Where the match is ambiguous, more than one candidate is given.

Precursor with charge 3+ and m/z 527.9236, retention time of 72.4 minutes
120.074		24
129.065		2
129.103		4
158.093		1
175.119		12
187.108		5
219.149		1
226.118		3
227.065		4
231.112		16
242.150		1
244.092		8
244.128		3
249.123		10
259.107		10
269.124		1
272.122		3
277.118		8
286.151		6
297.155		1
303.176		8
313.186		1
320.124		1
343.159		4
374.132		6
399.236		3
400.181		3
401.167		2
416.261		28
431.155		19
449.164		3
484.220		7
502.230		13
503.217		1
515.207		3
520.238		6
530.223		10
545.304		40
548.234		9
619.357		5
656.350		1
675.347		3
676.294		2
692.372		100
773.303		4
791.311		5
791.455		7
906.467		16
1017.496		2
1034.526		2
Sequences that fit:
1) EFDGVQDVFELQR, very strong
PTMs: none
Elemental formula: C70H104N18O24
Precursor mass error: +1.2 ppm
Matched intensity: 75%
Cleavages seen: 9 of 12
Protein's organism: Sordaria macrospora
Precursor neutral mass: 1580.749 Da
Stretches of unproven order: E1-F2, D3-G4, D7-V8
Ion assignments:
175.119 y1
303.176 y2
416.261 y3
545.304 y4
692.372 y5
906.467 y7
1034.526 y8
277.118 b2
449.164 b4
548.234 b5
676.294 b6
158.093 y1-NH3
286.151 y2-NH3
399.236 y3-NH3
675.347 y5-NH3
1017.496 y8-NH3
259.107 b2-H2O
374.132 b3-H2O
431.155 b4-H2O
530.223 b5-H2O
773.303 b7-H2O
249.123 a2
520.238 a5
242.150 internal LQ
244.092 internal QD
272.122 internal DGV
320.124 internal FDG
343.159 internal VQD
400.181 internal DGVQ

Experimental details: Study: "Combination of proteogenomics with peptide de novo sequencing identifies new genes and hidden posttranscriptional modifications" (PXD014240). The sample was taken from Sordaria macrospora. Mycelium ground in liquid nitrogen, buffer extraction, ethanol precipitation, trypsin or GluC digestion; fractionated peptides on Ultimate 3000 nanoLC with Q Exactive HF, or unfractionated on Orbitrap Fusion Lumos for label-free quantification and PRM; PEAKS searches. Experimental condition: strain: R19027 (wild type); genotype: wild type; genome: PRJNA391581; material: mycelium; time: 7 days; medium: BMM liquid medium; method: trypsin digestion, pH 8. The protease here was trypsin.